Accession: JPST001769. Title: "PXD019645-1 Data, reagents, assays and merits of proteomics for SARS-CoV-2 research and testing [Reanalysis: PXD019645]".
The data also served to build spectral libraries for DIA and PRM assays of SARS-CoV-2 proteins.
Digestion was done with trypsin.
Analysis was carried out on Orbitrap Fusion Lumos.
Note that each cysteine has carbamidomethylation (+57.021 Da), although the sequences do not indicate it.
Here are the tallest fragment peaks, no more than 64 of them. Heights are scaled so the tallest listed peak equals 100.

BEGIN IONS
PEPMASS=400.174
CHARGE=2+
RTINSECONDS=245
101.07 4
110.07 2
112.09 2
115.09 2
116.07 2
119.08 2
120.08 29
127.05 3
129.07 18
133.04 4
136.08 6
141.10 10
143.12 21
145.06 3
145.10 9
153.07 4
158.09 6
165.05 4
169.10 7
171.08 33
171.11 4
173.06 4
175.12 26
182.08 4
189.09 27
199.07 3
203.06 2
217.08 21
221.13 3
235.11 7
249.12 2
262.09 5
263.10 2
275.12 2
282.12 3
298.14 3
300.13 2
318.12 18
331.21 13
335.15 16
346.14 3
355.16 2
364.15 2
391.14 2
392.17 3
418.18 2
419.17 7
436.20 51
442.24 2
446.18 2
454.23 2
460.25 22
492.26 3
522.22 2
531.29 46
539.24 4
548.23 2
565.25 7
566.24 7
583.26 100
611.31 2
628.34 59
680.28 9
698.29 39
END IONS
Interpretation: ESFGGM[Oxidation]R, probability 80%; something else, probability 20%
Fragment annotation:
583.26,y5+
436.20,y4+
120.08,immonium F
189.09,a2+
175.12,y1+
217.08,b2+
419.17,y4-NH3+
566.24,y5-NH3+
158.09,y1-NH3+
262.09,internal-GGM[Oxidation]
346.14,b3-H2O+
199.07,b2-H2O+
112.09,immonium R-NH3
364.15,b3+
418.18,y4-H2O+